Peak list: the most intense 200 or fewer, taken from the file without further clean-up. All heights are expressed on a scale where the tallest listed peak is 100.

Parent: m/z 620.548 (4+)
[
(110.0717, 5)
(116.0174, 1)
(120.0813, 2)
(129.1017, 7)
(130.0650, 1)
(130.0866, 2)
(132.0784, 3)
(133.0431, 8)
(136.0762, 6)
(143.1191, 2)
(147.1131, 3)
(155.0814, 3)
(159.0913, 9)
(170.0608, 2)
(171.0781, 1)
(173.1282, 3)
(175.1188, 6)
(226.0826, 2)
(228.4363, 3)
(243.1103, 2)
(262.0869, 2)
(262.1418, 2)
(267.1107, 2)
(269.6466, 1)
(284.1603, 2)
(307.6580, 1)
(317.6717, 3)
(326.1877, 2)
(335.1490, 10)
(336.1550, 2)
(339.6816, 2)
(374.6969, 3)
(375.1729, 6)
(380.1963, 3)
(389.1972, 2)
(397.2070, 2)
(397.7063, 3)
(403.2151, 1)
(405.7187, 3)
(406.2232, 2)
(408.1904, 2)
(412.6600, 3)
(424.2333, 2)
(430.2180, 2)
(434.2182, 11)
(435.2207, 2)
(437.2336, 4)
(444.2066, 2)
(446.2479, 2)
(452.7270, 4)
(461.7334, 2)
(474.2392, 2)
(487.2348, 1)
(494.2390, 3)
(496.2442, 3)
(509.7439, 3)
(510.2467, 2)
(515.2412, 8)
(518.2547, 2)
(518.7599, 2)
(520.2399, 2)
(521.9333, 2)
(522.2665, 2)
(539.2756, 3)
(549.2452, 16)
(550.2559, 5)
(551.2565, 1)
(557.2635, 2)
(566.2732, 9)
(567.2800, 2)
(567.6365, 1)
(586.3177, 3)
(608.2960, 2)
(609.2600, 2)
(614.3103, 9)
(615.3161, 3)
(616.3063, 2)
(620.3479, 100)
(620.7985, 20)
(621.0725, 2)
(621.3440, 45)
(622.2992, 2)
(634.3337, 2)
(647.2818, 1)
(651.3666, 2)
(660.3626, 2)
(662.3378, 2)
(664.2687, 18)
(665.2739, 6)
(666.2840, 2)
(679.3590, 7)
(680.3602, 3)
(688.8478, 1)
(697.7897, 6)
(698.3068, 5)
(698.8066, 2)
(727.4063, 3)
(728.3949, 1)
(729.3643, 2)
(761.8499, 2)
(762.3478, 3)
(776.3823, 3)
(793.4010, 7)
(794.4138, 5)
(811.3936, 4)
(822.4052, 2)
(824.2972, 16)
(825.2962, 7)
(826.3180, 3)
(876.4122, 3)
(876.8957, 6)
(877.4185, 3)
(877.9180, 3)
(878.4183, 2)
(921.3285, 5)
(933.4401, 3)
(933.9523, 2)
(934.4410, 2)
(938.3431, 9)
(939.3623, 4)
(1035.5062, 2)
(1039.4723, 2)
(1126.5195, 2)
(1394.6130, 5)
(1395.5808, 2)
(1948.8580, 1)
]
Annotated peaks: y1 +K at 147.11 | y2 +D at 262.14 | y4 +AY at 496.24 | y11 at 1394.61 | y11^2 at 697.79 | y12^2 +K at 761.85 | y13^2 +V at 811.39 | y14^2 +M at 876.90 | y15^2 +I at 933.44 | y18^4 +TC(cam)V at 557.26 | b4 at 515.24 | b5 +V at 614.31 | b5^2 at 307.66 | b6 +I at 727.41 | b11^2 at 660.36 | b13^3 +ED at 521.93 | y1-H2O at 129.10 | y1-NH3 at 130.09 | b11-H2O^2 at 651.37 | a5 at 586.32 | precursor-NH3^4 at 616.31 | imm(H) at 110.07 | imm(C(cam)) at 133.04 | imm(Y) at 136.08 | b13^3 M+1 at 522.27 | b5 M+1 at 615.32 | y12^2 M+1 at 762.35
Sequence: RPTC(cam)VIMVKPHEDYQEAYDK
Est. probability: 0.99
Monoisotopic mass: 2478.1672 Da
Bonds covered: 12 of 19
Precursor neutral mass: 2478.163 Da
Stretches of unproven order: R1-P2, T3-C4, P10-H11, E12-D13, Y14-E16, A17-Y18

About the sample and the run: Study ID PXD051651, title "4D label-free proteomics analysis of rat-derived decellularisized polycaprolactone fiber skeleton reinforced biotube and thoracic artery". Source species: Rattus norvegicus. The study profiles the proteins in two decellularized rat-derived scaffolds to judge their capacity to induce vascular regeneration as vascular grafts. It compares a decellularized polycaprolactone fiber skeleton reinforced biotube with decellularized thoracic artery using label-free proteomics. Enzyme: trypsin. Spectra were acquired by HCD fragmentation; the instrument was Orbitrap Fusion.